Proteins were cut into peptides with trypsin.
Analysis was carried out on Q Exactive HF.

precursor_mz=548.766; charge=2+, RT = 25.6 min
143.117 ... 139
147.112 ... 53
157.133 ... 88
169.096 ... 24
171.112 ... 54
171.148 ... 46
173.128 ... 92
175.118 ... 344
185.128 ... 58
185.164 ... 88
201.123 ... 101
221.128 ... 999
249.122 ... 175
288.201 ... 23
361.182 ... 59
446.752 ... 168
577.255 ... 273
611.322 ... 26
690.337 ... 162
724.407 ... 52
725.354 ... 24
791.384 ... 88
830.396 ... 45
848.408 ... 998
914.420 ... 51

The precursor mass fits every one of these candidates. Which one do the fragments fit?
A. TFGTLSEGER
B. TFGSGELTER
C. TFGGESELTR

A
Matched ions (b and y): 7 for A, 4 for B and 4 for C.

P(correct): 0.99
Ions assigned:
- 221.128: a2
- 848.408: y8
- 175.118: y1
- 577.255: y5
- 249.122: b2
- 690.337: y6
- 201.123: int LS
- 173.128: int LS-28
- 791.384: y7
- 361.182: y3
- 830.396: y8-18